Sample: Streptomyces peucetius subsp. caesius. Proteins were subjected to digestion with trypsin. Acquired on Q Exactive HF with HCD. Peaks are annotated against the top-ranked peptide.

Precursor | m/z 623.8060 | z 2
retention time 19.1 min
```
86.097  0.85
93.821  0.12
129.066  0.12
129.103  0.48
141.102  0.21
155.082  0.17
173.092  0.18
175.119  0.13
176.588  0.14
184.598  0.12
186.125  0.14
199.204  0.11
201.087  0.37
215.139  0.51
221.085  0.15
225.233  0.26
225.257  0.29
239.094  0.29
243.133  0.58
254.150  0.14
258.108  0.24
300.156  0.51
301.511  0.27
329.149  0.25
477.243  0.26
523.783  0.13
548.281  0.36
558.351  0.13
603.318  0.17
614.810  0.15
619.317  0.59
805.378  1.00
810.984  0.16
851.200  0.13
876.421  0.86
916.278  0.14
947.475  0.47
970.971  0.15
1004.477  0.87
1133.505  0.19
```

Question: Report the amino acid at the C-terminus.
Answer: That is arginine (R).

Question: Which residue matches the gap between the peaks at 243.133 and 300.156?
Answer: Gap 57.023: glycine (G), residue mass 57.021.

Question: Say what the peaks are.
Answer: 86.097 immonium L/I | 129.066 internal GA | 173.092 internal EA-CO | 175.119 y1 | 201.087 internal EA | 215.139 a2 | 243.133 b2 | 258.108 internal EGA | 300.156 b3 | 329.149 internal EGAA | 477.243 y5 | 548.281 y6 | 614.810 parent-H2O++ | 619.317 y7 | 805.378 y9 | 876.421 y10 | 1004.477 y12 | 1133.505 y13

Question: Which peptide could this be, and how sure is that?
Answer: IEGAAGEAAGASSR (very high, 99%)